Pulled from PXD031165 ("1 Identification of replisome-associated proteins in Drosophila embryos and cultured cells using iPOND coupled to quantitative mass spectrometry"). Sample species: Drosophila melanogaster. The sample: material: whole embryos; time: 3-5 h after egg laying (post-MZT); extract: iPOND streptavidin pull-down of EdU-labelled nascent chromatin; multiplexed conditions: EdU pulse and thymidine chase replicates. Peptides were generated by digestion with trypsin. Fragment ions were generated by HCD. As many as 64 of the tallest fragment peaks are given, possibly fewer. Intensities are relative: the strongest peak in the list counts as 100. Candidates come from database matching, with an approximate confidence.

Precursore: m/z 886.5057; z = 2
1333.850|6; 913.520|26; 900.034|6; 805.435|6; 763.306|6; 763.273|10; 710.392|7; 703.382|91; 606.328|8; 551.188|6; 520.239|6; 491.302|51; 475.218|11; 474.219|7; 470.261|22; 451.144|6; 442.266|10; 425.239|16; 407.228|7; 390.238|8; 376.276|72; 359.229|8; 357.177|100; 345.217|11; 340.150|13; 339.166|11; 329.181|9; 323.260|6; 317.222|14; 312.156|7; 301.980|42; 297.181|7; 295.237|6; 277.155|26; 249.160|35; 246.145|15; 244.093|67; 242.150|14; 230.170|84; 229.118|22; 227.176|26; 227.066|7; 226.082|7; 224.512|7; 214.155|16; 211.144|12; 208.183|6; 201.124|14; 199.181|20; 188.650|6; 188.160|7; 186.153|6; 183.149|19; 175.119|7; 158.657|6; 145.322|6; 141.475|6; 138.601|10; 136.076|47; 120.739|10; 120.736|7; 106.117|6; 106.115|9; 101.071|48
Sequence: LDQLIYIPLPDDK[TMT6plex], probability 0.99
Precursor mass error: -0.1 ppm; Explained intensity: 73%; Bond coverage: 8 of 12; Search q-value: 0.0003; Residues whose order the peaks leave open: L1-D2, I5-I7, P8-L9
Ion assignments: 357.177 b3; 703.382 y4; 230.170 tag ion; 376.276 y1; 244.093 internal-DQ; 491.302 y2; 101.071 immonium Q; 136.076 immonium Y; 249.160 internal-IY-CO; 227.176 internal-LI; 913.520 y6; 277.155 internal-IY; 229.118 b2; 470.261 b4; 199.181 internal-LI-CO; 183.149 internal-IP-CO; 214.155 internal-QL-CO; 242.150 internal-QL; 201.124 a2; 340.150 b3-NH3; 211.144 internal-IP; 339.166 b3-H2O; 442.266 a4; 329.181 a3; 606.328 y3; 390.238 internal-LIY